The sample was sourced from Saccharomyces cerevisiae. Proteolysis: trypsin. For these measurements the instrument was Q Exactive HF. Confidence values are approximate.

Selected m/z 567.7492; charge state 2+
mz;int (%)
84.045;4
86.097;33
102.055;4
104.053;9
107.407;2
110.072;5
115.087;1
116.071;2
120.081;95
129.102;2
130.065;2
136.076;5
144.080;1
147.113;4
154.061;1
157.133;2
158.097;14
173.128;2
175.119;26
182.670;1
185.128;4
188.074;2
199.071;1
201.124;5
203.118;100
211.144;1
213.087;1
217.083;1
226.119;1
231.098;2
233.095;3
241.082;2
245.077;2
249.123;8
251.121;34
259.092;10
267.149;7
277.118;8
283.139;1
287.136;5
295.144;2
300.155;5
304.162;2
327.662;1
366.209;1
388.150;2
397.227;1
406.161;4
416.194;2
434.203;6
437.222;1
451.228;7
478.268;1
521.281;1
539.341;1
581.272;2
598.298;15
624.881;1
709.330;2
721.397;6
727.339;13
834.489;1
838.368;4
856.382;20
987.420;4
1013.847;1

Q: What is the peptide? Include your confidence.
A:
1. FMEEFFER (99%)

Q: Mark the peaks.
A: imm E-H2O (84.05), imm E (102.06), imm M (104.05), imm F (120.08), y1 (175.12), internal EE-CO (231.10), internal EE-H2O (241.08), internal EF-CO (249.12), a2 (251.12), internal EE (259.09), internal FF-CO (267.15), internal EF (277.12), y2-NH3 (287.14), internal FF (295.14), y2 (304.16), internal EEF-H2O (388.15), internal EEF (406.16), y3-NH3 (434.20), y3 (451.23), y4-NH3 (581.27), y4 (598.30), y5-H2O (709.33), y5 (727.34), y6-H2O (838.37), y6 (856.38), y7 (987.42)

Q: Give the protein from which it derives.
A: Phenylalanine--tRNA ligase alpha subunit (FRS2, P15625), residues 392 to 399.

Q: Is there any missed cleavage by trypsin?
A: No.

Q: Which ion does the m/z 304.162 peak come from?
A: m/z 304.162 corresponds to y2, i.e. the last 2 residues (ER), charge 1+.

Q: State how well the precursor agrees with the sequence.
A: The calculated m/z equals 567.7499; accordingly, the error equals -1.2 ppm.